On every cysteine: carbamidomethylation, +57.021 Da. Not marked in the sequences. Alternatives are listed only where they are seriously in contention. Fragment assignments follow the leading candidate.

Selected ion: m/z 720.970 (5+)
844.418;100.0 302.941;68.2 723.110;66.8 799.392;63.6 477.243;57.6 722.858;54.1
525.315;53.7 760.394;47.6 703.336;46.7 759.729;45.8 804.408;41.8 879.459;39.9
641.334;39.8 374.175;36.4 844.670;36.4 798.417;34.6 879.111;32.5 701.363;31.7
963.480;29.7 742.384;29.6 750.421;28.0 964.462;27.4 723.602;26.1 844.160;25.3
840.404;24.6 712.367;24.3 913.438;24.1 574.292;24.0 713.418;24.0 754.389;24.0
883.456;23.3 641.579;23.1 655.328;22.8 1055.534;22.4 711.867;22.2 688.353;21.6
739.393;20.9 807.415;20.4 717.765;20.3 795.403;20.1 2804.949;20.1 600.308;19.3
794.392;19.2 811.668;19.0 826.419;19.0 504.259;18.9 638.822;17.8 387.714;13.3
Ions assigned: 477.24 is y8++, 574.29 is y5, 655.33 is y11++, 703.34 is y6, 711.87 is y12++, 712.37 is y12++ 13C, 713.42 is b6, 794.39 is b14-NH3++, 840.40 is y7, 883.46 is b23+++, 963.48 is y25+++, 1055.53 is y18++
Possible peptides:
1. VKKELDPDDSHLNLDETTKLLQDLHEAQAER [0.90]
Modifications: none
Elemental formula: C153H250N44O56
Share of listed intensity explained: 22%
Bonds covered: 8 of 30
Source protein: Bromodomain-containing protein 9 (BRD9, Q9H8M2)
Taxon: Homo sapiens
Order not shown by the fragments: V1-D6, P7-N13, L14-K19, L21-D23, A27-R31

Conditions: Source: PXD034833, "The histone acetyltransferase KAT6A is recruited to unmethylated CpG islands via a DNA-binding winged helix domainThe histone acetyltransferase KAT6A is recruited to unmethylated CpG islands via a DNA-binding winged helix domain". The sample analysed here came from Homo sapiens. Proteins were digested with trypsin. The measurements used Q Exactive HF as the mass spectrometer and HCD for fragmentation.